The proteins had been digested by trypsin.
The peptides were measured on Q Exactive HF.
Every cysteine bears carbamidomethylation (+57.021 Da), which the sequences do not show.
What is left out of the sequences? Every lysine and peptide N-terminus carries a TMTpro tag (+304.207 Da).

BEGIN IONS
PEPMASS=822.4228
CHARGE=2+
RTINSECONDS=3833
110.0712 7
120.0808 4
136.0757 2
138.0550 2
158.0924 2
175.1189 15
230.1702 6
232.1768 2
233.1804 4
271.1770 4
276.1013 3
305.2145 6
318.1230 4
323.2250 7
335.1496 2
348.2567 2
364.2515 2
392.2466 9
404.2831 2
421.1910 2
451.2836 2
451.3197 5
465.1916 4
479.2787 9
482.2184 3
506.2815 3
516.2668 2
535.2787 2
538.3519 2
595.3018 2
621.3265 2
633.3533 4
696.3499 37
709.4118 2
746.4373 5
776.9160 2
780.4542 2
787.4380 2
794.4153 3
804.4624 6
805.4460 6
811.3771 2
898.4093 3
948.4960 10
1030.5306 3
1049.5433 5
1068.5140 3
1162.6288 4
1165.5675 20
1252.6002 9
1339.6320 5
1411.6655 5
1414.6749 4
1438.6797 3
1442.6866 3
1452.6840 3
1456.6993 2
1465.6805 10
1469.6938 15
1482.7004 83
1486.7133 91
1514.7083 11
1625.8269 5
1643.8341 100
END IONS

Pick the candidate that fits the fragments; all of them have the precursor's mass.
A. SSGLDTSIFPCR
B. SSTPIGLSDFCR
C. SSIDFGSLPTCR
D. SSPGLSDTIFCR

The answer is D, SSPGLSDTIFCR. Compare the matched b and y ions: 6 for A, 8 for B, 6 for C and 17 for D.

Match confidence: very high
Fragment ions:
parent 1643.8341
y5 696.3499
y10 1165.5675
y1 175.1189
b7 948.4960
b1 392.2466
y11 1252.6002
b2 479.2787
tag ion 305.2145
b8 1049.5433
b5 746.4373
y3-NH3 465.1916
imm. F 120.0808
y2-NH3 318.1230
b4 633.3533
b9 1162.6288
y7 898.4093
y9 1068.5140
y3 482.2184
a2 451.2836
y1-NH3 158.0924
y6 811.3771
internal IFC 421.1910
a1 364.2515
y2 335.1496
y4 595.3018